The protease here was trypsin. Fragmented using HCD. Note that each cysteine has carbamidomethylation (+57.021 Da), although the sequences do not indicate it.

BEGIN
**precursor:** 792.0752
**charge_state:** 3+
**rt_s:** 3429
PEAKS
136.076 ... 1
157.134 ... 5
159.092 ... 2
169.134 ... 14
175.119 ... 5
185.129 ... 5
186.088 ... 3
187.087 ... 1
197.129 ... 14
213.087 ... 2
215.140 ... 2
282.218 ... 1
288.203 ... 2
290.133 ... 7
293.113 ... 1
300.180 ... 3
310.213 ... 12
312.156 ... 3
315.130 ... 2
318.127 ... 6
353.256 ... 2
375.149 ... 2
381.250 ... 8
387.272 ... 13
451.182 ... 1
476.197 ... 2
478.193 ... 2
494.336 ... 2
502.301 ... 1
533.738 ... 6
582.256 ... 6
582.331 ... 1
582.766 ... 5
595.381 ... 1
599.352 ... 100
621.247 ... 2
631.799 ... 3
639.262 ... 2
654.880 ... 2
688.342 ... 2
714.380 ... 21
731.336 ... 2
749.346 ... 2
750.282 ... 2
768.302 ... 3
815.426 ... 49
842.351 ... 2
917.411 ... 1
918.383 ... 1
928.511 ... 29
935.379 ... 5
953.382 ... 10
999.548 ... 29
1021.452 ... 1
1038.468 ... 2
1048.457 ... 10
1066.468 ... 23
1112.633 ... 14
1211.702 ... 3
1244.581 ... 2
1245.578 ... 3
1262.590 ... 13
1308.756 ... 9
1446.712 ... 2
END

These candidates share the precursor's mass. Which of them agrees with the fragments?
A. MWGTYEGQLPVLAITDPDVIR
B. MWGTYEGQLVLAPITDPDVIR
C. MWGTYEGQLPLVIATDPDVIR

A

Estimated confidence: 99%
Fragment assignments:
175.12,y1
288.20,y2
387.27,y3
502.30,y4
599.35,y5
300.18,y5(2+)
714.38,y6
815.43,y7
928.51,y8
999.55,y9
1112.63,y10
1211.70,y11
1308.76,y12
654.88,y12(2+)
318.13,b2
375.15,b3
476.20,b4
639.26,b5
768.30,b6
953.38,b8
1066.47,b9
1262.59,b11
1446.71,b13
582.33,y5-NH3
621.25,b5-H2O
935.38,b8-H2O
1048.46,b9-H2O
1244.58,b11-H2O
290.13,a2
1038.47,a9
157.13,internal LA-CO
169.13,internal PV-CO
185.13,internal LA
186.09,internal GQ
197.13,internal PV
213.09,internal DP
215.14,internal IT
293.11,internal YE
310.21,internal LPV
312.16,internal PDV
315.13,internal EGQ
381.25,internal PVLA
451.18,internal GTYE
478.19,internal YEGQ
494.34,internal PVLAI
595.38,internal PVLAIT
136.08,immonium Y
159.09,immonium W
1245.58,b11-H2O 13C